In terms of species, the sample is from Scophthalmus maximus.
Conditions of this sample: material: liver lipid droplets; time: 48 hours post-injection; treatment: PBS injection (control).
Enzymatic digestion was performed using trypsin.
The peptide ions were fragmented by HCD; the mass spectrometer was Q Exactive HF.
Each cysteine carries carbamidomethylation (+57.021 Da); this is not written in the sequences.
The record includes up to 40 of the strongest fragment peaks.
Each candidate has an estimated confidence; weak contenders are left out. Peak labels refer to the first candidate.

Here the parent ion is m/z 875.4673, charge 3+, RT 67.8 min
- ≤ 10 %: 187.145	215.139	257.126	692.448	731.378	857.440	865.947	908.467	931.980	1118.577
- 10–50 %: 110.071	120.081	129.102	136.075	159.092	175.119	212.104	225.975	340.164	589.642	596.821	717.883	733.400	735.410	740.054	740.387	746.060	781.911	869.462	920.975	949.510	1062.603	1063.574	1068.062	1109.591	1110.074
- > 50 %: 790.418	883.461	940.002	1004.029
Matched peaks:
y1 175.119
y8 949.510
y9 1062.603
b6 735.410
b9 1063.574
b10^2+ 596.821
b12^2+ 717.883
b13^2+ 781.911
y19-H2O^2+ 1118.577
precursor-H2O^3+ 869.462
H immonium 110.071
F immonium 120.081
Peptide: KLENLHNLTELEQLDVSFNVLR (prob. 90%)
Mods: none; Calculated monoisotopic mass: 2623.3970 Da; Error: -6.4 ppm; Share of listed intensity explained: 23%; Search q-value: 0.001